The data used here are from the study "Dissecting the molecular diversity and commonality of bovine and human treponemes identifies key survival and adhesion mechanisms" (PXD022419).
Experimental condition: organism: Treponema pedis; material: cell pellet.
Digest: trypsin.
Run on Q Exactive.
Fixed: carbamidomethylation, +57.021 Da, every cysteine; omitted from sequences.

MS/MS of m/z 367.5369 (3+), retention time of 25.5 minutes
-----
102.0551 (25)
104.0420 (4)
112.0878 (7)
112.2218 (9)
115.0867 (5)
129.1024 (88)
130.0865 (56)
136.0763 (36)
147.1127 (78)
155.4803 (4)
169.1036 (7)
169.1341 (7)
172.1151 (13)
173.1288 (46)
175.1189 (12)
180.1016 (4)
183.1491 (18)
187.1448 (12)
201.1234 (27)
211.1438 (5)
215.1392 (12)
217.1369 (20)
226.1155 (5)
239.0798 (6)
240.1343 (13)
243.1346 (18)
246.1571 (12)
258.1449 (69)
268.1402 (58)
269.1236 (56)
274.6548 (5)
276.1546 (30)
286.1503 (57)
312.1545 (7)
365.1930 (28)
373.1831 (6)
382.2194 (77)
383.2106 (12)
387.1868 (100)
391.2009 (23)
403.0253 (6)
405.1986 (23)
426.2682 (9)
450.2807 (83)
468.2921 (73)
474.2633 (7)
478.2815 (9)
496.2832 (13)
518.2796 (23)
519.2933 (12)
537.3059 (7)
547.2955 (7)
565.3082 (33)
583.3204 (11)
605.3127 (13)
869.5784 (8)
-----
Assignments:
| m/z | ion |
|---|---|
| 102.06 | a1+ |
| 112.09 | imm R-NH3 |
| 129.10 | y1-H2O+ |
| 130.09 | y1-NH3+ |
| 147.11 | y1+ |
| 173.13 | IS-CO internal |
| 183.15 | PI-CO internal |
| 201.12 | IS internal |
| 211.14 | PI internal |
| 215.14 | LE-CO internal |
| 240.13 | b4-NH3++ |
| 243.13 | LE internal |
| 258.14 | y2-H2O+ |
| 268.14 | b2-H2O+ |
| 269.12 | b2-NH3+ |
| 276.15 | y2+ |
| 286.15 | b2+ |
| 365.19 | b3-H2O+ |
| 387.19 | y3-H2O+ |
| 405.20 | y3+ |
| 468.29 | a4+ |
| 478.28 | b4-H2O+ |
| 496.28 | b4+ |
| 518.28 | y4+ |
| 565.31 | b5-H2O+ |
| 583.32 | b5+ |
| 605.31 | y5+ |
Best candidate: ERPISLEEK (confident)
Modifications: none
Monoisotopic mass: 1099.5873 Da
Explained intensity: 70%
Bonds covered: 6 of 8
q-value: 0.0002
Source protein: Transcription elongation factor GreA (greA, S5ZYJ4)
Position in protein: 433-441
Observed mass: 1099.589 Da